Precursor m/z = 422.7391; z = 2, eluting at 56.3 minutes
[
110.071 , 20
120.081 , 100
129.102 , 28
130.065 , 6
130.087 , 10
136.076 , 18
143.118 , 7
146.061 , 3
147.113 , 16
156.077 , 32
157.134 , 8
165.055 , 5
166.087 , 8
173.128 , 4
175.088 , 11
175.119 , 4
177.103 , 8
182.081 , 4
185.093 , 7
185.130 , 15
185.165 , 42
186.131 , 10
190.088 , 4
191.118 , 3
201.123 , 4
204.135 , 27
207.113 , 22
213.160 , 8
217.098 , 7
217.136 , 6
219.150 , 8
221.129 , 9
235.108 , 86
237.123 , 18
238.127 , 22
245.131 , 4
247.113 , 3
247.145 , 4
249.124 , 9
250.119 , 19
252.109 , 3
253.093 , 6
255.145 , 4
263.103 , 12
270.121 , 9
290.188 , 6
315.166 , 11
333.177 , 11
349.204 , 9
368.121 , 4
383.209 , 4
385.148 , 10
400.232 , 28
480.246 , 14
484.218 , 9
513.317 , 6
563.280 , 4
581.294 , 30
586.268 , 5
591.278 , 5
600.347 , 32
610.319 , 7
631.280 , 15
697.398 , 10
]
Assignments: y1+ (175.119), y4+ (400.232), y5+ (513.317), y6+ (600.347), y7+ (697.398), y7++ (349.204), b2+ (245.131), y4-NH3+ (383.209), a2+ (217.136), immonium F (120.081)
Peptide call: FPSLPAGR
Estimated confidence: 0.80
Next best: anything else, 0.20
Observed mass: 843.464 Da

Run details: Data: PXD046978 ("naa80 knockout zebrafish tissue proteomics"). Organism of origin: Danio rerio. Sample details: material: gut; genotype: wild type. The protease here was trypsin. The measurements used Orbitrap Exploris 480 as the mass spectrometer and HCD for fragmentation.